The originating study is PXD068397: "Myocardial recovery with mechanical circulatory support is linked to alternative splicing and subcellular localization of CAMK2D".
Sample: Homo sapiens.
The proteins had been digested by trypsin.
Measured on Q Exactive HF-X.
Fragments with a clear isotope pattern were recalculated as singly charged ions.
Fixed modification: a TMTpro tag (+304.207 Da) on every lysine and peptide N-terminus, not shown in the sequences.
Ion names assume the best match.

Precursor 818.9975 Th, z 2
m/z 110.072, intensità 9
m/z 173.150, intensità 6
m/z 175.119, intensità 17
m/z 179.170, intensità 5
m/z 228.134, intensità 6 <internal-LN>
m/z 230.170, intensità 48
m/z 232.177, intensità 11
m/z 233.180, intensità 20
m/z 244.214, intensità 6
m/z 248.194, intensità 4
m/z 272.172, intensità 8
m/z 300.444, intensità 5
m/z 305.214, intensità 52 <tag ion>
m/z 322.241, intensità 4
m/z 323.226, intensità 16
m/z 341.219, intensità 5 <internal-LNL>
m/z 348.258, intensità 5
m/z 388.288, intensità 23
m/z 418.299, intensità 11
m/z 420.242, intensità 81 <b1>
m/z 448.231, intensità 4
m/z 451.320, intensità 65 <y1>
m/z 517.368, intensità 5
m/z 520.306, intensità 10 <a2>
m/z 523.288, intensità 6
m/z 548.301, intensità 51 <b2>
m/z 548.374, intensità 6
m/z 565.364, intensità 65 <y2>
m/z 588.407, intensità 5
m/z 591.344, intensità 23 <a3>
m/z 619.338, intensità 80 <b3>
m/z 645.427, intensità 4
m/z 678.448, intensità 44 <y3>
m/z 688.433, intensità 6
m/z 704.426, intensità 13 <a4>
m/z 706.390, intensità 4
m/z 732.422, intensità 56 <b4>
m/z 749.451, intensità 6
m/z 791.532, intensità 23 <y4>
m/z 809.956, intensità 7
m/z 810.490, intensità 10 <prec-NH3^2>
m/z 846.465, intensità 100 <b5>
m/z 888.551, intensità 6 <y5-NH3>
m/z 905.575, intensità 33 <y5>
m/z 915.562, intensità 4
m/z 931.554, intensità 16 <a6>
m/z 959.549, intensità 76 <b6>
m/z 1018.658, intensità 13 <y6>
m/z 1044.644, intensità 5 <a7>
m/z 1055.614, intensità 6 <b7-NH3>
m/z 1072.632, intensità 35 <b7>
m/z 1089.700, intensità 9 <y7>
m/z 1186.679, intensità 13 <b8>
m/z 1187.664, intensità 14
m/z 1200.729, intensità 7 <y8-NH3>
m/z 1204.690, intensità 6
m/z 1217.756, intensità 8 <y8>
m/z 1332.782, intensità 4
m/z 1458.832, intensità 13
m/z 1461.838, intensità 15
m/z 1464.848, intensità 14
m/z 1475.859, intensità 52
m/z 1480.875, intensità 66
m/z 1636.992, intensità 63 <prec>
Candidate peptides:
1. DQALNLLNK [high, 99%]
Modified residues: only the fixed ones
Precursor error: -0.0 ppm
Bonds covered: 8 of 8
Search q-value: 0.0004
Source protein: Protein unc-45 homolog B (UNC45B, Q8IWX7)
Order taken from the database: none